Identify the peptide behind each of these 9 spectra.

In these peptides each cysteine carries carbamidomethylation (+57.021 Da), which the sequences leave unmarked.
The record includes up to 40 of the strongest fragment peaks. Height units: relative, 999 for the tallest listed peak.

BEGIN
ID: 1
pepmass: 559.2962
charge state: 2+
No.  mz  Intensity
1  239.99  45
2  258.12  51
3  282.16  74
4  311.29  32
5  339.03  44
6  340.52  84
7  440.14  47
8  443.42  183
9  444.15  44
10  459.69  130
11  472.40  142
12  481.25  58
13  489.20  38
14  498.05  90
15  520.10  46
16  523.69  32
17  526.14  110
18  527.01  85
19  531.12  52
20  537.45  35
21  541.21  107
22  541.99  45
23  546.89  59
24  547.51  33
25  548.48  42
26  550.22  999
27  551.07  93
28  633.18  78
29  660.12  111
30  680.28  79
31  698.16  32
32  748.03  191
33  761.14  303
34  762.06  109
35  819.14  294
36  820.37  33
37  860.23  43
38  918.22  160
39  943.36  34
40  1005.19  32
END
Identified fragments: 531.12 y4, 660.12 y5, 761.14 y6, 860.23 y7, 481.25 y8++, 258.12 b3, 239.99 b3-H2O, 339.03 b4-H2O, 440.14 b5-H2O, 698.16 b7-H2O, 550.22 precursor-H2O++, 762.06 y6 isotope
Top hit: VGTVTEEQVR 99%
Monoisotopic mass: 1116.5775 Da; Precursor error: +0.3 ppm; Neutral mass: 1116.578 Da

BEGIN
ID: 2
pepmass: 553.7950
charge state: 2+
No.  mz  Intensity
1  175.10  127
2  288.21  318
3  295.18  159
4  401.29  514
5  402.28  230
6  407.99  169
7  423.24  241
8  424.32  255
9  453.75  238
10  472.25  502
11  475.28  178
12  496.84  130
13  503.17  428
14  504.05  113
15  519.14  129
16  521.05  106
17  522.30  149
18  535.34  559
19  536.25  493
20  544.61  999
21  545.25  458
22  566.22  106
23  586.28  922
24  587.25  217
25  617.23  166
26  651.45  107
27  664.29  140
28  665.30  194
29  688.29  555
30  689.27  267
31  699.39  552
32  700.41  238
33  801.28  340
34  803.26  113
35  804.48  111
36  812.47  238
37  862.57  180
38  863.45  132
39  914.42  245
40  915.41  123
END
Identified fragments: 175.10 y1, 288.21 y2, 401.29 y3, 472.25 y4, 586.28 y5, 699.39 y6, 862.57 y7, 407.99 b3, 521.05 b4, 503.17 b4-H2O, 617.23 b5-H2O, 688.29 b6-H2O, 801.28 b7-H2O, 914.42 b8-H2O, 544.61 precursor-H2O++, 504.05 b4-H2O isotope, 587.25 y5 isotope, 700.41 y6 isotope
Top hit: EDYINALIR 99%
Monoisotopic mass: 1105.5768 Da; Precursor error: -1.2 ppm; Neutral mass: 1105.575 Da

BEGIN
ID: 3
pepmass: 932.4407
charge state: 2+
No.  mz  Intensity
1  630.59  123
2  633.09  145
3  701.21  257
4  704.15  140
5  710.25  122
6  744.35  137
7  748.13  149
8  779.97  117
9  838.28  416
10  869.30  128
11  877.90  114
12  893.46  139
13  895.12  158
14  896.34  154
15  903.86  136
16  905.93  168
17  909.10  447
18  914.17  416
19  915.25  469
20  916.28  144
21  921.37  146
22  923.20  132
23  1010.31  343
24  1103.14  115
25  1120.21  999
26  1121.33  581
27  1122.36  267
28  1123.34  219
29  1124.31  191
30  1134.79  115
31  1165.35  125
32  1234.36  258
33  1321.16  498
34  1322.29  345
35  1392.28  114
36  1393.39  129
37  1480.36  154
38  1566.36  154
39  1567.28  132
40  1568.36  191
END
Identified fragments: 633.09 y5, 748.13 y6, 1120.21 y9, 1234.36 y10, 1321.16 y11, 1392.28 y12, 1566.36 y14, 744.35 b8, 923.20 precursor-H2O++, 1121.33 y9 isotope, 1322.29 y11 isotope, 1567.28 y14 isotope
Top hit: TPVSSASNPFQDSEIER 90%
Monoisotopic mass: 1862.8646 Da; Precursor error: +1.2 ppm; Neutral mass: 1862.867 Da

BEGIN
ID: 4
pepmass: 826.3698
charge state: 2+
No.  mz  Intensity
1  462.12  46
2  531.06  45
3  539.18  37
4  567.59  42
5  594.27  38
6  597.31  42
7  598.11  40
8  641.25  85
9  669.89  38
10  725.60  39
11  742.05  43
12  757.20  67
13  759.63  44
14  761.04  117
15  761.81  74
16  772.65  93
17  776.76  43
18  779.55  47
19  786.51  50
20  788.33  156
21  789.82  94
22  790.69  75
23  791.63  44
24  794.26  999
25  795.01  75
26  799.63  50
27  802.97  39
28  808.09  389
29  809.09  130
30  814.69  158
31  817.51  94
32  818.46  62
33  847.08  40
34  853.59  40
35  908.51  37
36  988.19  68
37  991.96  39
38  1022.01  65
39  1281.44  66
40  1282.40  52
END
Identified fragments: 594.27 y5, 1281.44 y11, 641.25 y11++, 817.51 precursor-H2O++, 1282.40 y11 isotope
Top hit: APSDPTM(ox)DLNTQM(ox)AK 90%
Monoisotopic mass: 1650.7229 Da; Precursor error: +1.3 ppm; Neutral mass: 1650.725 Da

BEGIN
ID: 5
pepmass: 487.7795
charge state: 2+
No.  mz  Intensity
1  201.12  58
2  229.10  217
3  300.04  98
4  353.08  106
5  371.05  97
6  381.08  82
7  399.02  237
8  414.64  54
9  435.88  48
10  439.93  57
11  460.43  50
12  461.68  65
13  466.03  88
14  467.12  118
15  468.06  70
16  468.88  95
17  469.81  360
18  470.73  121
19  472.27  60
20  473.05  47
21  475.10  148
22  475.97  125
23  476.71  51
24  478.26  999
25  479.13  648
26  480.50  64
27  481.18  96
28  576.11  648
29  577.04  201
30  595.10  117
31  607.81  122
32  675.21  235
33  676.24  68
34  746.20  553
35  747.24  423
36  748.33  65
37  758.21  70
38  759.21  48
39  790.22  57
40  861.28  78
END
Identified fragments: 576.11 y6, 675.21 y7, 746.20 y8, 861.28 y9, 229.10 b2, 300.04 b3, 399.02 b4, 381.08 b4-H2O, 201.12 a2, 371.05 a4, 577.04 y6 isotope, 676.24 y7 isotope
Top hit: IDAVSAATVK 90%
Monoisotopic mass: 973.5444 Da; Precursor error: +0.0 ppm; Neutral mass: 973.544 Da

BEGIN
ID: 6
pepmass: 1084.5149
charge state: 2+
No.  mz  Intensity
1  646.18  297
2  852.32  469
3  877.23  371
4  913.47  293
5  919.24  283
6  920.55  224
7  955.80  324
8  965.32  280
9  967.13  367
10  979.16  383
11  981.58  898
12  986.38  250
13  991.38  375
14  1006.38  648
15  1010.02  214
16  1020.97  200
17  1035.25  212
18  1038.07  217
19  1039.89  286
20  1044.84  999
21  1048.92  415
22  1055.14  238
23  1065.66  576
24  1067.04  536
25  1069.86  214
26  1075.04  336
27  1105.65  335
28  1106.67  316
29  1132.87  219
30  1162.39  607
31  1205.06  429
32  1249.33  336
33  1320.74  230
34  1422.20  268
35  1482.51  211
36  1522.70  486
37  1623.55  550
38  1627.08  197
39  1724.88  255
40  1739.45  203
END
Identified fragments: 919.24 y8, 1006.38 y9, 1105.65 y10, 1162.39 b11, 1249.33 b12, 1724.88 b16, 1075.04 precursor-H2O++
Top hit: GILGYTEDDVVSNDFVGDPR 90%
Monoisotopic mass: 2167.0069 Da; Precursor error: +3.8 ppm; Neutral mass: 2167.015 Da

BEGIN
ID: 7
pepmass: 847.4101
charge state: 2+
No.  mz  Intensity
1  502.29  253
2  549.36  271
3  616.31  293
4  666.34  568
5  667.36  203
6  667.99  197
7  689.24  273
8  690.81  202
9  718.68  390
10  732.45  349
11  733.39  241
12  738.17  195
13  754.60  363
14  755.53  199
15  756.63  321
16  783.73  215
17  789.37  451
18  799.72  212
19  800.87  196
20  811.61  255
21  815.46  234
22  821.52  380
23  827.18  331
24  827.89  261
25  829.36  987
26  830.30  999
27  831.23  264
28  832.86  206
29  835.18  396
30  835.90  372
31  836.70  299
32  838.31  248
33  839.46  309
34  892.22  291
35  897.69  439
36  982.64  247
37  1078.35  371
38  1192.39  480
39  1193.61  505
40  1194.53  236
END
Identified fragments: 549.36 y5, 892.22 y8, 1078.35 y9, 1192.39 y10, 502.29 b5, 616.31 b6, 838.31 precursor-H2O++
Top hit: ALM(ox)AVNWTEISDEAK 90%
Monoisotopic mass: 1692.8029 Da; Precursor error: +1.6 ppm; Neutral mass: 1692.806 Da

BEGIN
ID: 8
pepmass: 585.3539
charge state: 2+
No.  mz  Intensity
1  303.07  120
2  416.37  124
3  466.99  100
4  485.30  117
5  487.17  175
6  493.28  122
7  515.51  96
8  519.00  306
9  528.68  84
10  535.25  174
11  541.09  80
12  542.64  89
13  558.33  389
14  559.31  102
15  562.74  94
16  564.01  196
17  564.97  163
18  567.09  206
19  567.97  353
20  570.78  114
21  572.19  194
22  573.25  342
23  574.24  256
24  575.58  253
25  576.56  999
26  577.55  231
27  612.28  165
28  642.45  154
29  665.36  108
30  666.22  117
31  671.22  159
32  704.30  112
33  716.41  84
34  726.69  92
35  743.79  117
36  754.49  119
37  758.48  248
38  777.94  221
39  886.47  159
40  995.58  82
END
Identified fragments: 303.07 y2, 416.37 y3, 487.17 y4, 558.33 y5, 671.22 y6, 758.48 y7, 886.47 y8, 493.28 y9++, 612.28 b6, 754.49 b8, 995.58 b10, 665.36 b7-H2O, 576.56 precursor-H2O++, 559.31 y5 isotope
Top hit: ALVQSLAALQR 99%
Monoisotopic mass: 1168.6928 Da; Precursor error: +0.4 ppm; Neutral mass: 1168.693 Da

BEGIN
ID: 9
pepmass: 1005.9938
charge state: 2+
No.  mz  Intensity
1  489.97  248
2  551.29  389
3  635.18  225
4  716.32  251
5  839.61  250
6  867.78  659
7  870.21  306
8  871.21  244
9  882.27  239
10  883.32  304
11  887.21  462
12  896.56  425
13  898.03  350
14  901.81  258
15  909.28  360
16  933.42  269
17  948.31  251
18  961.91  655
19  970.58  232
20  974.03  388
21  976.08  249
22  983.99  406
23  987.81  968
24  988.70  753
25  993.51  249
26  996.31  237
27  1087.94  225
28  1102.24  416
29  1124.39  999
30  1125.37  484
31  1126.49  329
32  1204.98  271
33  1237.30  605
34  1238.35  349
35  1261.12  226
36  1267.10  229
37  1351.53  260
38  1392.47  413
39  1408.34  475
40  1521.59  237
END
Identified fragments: 551.29 y5, 909.28 y9, 1124.39 y11, 1237.30 y12, 1351.53 y13, 1408.34 y14, 1521.59 y15, 489.97 b4, 887.21 b8, 1102.24 b10, 870.21 b8-NH3, 1125.37 y11 isotope, 1238.35 y12 isotope
Top hit: VNEM(ox)LGNINTSSALGAFEK 90%
Monoisotopic mass: 2009.9728 Da; Precursor error: +0.1 ppm; Neutral mass: 2009.973 Da

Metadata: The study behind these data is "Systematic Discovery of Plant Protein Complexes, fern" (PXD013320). Sampled organism(s): Ceratopteris richardii. Peptides were produced with trypsin as the protease. Acquisition instrument: Orbitrap Fusion. Expect fragment mass errors of up to 0.5 m/z.